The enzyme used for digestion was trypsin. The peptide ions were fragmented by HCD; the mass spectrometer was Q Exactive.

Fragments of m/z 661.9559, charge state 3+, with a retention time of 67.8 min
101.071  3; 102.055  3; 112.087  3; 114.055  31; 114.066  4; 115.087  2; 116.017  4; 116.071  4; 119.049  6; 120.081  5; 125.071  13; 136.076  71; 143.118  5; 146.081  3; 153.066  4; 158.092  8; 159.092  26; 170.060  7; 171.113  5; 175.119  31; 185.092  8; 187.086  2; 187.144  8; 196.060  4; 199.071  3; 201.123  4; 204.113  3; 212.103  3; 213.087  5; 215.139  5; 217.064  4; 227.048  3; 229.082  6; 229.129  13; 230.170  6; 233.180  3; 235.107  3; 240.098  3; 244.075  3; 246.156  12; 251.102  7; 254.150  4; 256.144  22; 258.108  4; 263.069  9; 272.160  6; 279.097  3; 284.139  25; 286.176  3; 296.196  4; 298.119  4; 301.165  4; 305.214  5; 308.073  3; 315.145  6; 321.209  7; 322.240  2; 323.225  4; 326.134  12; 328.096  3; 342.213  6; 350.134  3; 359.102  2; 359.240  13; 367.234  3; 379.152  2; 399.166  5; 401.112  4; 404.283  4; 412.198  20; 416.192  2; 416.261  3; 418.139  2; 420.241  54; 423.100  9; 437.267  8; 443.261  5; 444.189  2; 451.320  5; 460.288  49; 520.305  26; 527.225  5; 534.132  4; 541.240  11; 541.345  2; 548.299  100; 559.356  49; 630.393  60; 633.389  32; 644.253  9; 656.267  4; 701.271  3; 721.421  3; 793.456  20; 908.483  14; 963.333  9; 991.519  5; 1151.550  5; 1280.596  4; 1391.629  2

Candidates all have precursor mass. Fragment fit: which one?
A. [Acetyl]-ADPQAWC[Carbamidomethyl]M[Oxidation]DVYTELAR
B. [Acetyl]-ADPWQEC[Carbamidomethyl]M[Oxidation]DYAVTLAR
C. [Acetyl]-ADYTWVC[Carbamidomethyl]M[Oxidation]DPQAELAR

B, sequence [Acetyl]-ADPWQEC[Carbamidomethyl]M[Oxidation]DYAVTLAR. Series b and y, matched ions: 6 for A, 11 for B and 5 for C.

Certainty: 0.95
Ion assignments: 101.071 (imm. Q); 102.055 (imm. E); 112.087 (imm. R-NH3); 114.055 (b1); 136.076 (imm. Y); 143.118 (int AV-CO); 158.092 (y1-NH3); 159.092 (imm. W); 171.113 (int AV); 175.119 (y1); 185.092 (int DP-CO); 187.144 (int TL-CO); 201.123 (int VT); 213.087 (int DP); 215.139 (int TL); 229.082 (b2); 229.129 (y2-NH3); 235.107 (int YA); 240.098 (int QE-H2O); 246.156 (y2); 251.102 (int DY-CO); 254.150 (int AVT-H2O); 256.144 (int PW-CO); 258.108 (int QE); 263.069 (int M[Oxidation]D); 272.160 (int AVT); 279.097 (int DY); 284.139 (int PW); 286.176 (int TLA); 308.073 (int C[Carbamidomethyl]M[Oxidation]); 315.145 (int WQ); 326.134 (b3); 342.213 (y3-NH3); 350.134 (int DYA); 359.240 (y3); 399.166 (int DPW); 412.198 (int PWQ); 418.139 (int QEC[Carbamidomethyl]); 423.100 (int C[Carbamidomethyl]M[Oxidation]D); 443.261 (y4-NH3); 444.189 (int WQE); 460.288 (y4); 527.225 (int DPWQ); 541.240 (int PWQE); 541.345 (y5-H2O); 559.356 (y5); 630.393 (y6); 701.271 (int PWQEC[Carbamidomethyl]); 793.456 (y7); 908.483 (y8); 991.519 (y9-CH4SO); 1151.550 (y10-CH4SO); 1280.596 (y11-CH4SO)